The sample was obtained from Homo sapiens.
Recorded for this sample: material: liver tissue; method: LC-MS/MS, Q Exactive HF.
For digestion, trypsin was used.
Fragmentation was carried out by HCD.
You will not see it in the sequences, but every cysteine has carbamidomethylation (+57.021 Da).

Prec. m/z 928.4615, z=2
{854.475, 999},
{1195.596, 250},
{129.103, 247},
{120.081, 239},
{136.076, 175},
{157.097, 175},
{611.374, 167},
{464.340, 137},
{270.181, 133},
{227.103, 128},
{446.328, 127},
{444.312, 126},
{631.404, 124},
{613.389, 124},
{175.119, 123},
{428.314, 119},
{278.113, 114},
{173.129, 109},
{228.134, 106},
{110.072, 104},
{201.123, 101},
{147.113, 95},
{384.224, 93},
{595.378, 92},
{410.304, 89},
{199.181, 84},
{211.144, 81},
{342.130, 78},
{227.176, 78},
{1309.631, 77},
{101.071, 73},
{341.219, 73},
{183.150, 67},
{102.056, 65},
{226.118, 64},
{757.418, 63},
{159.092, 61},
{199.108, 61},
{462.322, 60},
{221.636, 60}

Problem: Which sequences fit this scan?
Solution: [+43.0058]-LLNYNPEDPPGSEVLR
P(correct): 99%

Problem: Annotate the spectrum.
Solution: 854.475: y_8, 1195.596: y_11, 129.103: a_1, 136.076: imm Y, 157.097: b_1, 270.181: b_2, 227.103: int. PE, 175.119: y_1, 278.113: int. NY, 228.134: int. LN, 384.224: b_3, 342.130: int. PED, 1309.631: y_12, 102.056: imm E, 757.418: y_7, 199.108: int. PE-28

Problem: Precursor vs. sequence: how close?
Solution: The calculated m/z equals 928.4629; accordingly, the error equals -1.5 ppm.

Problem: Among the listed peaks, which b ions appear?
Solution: b1, b2 and b3.